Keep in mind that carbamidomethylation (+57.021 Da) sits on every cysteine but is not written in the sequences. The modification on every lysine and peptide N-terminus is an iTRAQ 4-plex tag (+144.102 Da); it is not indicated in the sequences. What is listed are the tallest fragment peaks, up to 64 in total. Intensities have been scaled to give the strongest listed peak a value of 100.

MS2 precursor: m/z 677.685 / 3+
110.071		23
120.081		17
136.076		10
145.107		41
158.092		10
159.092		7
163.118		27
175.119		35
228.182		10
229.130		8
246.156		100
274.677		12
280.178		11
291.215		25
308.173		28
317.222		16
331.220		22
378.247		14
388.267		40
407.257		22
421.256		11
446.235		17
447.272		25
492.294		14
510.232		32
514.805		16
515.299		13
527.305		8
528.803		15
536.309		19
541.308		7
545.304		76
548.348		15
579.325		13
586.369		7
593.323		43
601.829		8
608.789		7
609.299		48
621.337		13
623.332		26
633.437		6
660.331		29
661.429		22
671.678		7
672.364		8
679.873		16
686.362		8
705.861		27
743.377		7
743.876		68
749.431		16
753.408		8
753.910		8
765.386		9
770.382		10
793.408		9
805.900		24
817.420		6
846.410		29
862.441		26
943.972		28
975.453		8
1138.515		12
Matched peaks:
m/z 175.119: y1 +R
m/z 246.156: y2 +A
m/z 446.235: y4 +AE
m/z 545.304: y5 +V
m/z 660.331: y6 +D
m/z 846.410: y7 +W
m/z 975.453: y8 +E
m/z 1138.515: y9 +Y
m/z 705.861: y10(2+) +K
m/z 770.382: y11(2+) +E
m/z 805.900: y12(2+) +A
m/z 862.441: y13(2+) +L
m/z 308.173: b1 +Y
m/z 421.256: b2 +L
m/z 492.294: b3 +A
m/z 621.337: b4 +E
m/z 447.272: b5(2+) +K
m/z 528.803: b6(2+) +Y
m/z 593.323: b7(2+) +E
m/z 686.362: b8(2+) +W
m/z 743.876: b9(2+) +D
m/z 793.408: b10(2+) +V
m/z 158.092: y1-NH3
m/z 229.130: y2-NH3
m/z 280.178: a1
m/z 671.678: p-H2O(3+)
m/z 586.369: int. LAEK
m/z 136.076: imm(Y)
m/z 159.092: imm(W)
m/z 145.107: intact tag
Matches:
- YLAEKYEWDVAEAR	99%
PTMs: only the fixed ones
Molecular formula: C88[13C]6H139N21[15N]2O27
Calculated mass: 2030.0353 Da
Cleavages seen: 12 of 13
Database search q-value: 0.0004
Organism: Homo sapiens
Measured neutral mass: 2030.033 Da
Order not fixed by the main ion series: A11-E12

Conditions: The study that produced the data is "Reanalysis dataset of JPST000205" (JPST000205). The sample was taken from Homo sapiens. Protease: trypsin. Instrument | LTQ Orbitrap Velos.